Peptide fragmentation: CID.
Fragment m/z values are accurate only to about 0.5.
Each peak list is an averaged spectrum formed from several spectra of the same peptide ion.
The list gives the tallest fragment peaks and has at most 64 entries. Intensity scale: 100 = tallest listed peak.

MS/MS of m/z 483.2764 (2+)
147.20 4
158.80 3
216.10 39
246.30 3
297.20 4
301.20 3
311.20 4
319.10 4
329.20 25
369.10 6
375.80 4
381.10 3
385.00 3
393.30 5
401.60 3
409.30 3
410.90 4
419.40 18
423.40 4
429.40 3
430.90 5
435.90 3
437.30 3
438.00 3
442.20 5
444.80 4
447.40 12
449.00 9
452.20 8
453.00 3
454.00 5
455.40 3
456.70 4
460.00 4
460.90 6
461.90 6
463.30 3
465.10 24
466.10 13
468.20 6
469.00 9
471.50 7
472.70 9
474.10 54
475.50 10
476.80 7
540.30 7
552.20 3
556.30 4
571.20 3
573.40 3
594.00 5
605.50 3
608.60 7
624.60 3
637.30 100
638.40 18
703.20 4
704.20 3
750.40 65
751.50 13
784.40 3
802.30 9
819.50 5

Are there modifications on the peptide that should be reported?
No.

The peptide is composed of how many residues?
Length: 8 residues.

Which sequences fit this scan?
TNLPFFVK 0.99

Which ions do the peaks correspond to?
147.20 y1+ +K; 246.30 y2+ +V; 393.30 y3+ +F; 540.30 y4+ +F; 637.30 y5+ +P; 750.40 y6+ +L; 216.10 b2+ +TN; 329.20 b3+ +L; 573.40 b5+ +PF; 819.50 b7+ +FV; 311.20 b3-H2O+; 556.30 b5-NH3+; 802.30 b7-NH3+; 301.20 a3+; 474.10 parent-H2O++; 638.40 y5+ iso1; 751.50 y6+ iso1

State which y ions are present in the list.
y1, y2, y3, y4, y5 and y6.

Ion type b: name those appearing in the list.
b2, b3, b5 and b7.

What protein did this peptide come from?
Ubiquitin conjugation factor E4 (ufd2, Q9HE05), residues 721 to 728.